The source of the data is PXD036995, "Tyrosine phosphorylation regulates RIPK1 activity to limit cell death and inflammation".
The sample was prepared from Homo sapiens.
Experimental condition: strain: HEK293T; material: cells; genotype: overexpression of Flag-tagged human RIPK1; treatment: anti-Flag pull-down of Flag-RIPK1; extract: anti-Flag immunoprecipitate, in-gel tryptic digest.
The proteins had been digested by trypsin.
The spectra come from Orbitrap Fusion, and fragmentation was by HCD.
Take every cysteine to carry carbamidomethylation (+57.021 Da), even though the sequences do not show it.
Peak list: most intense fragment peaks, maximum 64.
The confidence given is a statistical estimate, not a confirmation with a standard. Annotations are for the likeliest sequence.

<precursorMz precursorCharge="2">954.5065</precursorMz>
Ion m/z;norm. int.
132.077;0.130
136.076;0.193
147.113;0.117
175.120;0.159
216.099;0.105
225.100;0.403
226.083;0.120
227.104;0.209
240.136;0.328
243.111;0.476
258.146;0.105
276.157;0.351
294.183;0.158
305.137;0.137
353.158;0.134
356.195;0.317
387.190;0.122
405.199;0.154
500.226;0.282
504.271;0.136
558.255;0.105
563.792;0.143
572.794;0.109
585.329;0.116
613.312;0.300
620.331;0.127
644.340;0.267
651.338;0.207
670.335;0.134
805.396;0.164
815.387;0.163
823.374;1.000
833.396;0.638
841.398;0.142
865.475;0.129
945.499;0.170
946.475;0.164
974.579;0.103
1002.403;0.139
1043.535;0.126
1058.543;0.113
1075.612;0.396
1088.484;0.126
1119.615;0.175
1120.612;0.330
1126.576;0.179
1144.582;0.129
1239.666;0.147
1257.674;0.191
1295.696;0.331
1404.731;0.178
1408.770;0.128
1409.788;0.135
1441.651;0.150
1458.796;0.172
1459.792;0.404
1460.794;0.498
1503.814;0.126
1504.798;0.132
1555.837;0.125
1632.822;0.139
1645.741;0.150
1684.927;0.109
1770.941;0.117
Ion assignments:
m/z 276.157: y2
m/z 405.199: y3
m/z 504.271: y4
m/z 651.338: y5
m/z 865.475: y7
m/z 1075.612: y9
m/z 1295.696: y11
m/z 1408.770: y12
m/z 1555.837: y13
m/z 1770.941: y15
m/z 225.100: b2
m/z 353.158: b3
m/z 500.226: b4
m/z 613.312: b5
m/z 670.335: b6
m/z 833.396: b7
m/z 1043.535: b9
m/z 1144.582: b10
m/z 572.794: b10++
m/z 1257.674: b11
m/z 1404.731: b12
m/z 1503.814: b13
m/z 258.146: y2-H2O
m/z 387.190: y3-H2O
m/z 815.387: b7-H2O
m/z 1126.576: b10-H2O
m/z 563.792: b10-H2O++
m/z 1239.666: b11-H2O
m/z 620.331: b11-H2O++
m/z 945.499: precursor-H2O++
m/z 216.099: internal SQ
m/z 136.076: immonium Y
Proposed sequence: HSQFIGYPITLFVEKE (confidence 0.99)
PTMs: none
Calculated monoisotopic mass: 1906.9829 Da
Intensity explained: 47%
Backbone bonds with an ion: 13 of 15
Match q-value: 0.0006
Protein match: Heat shock protein HSP 90-alpha (HSP90AA1, P07900)
Organism: Homo sapiens
Measured neutral mass: 1906.998 Da
Termini: one end was not made by the enzyme
Order not fixed by the main ion series: P8-I9, K15-E16